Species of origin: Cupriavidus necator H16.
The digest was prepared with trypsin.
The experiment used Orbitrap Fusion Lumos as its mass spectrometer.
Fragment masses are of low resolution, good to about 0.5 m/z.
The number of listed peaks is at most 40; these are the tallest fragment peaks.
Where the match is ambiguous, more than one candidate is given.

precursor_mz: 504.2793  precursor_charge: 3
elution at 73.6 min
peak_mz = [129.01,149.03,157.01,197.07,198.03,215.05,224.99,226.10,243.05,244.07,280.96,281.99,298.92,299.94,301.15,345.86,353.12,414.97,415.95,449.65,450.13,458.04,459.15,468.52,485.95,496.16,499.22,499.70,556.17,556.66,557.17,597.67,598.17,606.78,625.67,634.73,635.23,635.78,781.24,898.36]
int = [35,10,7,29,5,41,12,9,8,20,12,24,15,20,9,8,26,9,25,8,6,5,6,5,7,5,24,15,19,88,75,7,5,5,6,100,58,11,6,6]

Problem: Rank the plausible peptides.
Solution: ELGVDVSRVPGTGPK 99%

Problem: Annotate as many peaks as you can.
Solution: 556.66 -> y11++, 635.23 -> y13++, 215.05 -> a2, 129.01 -> y1-H2O, 499.22 -> y10++, 281.99 -> b3-H2O, 299.94 -> b3, 244.07 -> y2, 556.17 -> y6, 224.99 -> b2-H2O, 449.65 -> y9++, 243.05 -> b2, 898.36 -> y9, 459.15 -> y5, 496.16 -> b5-H2O, 606.78 -> y12++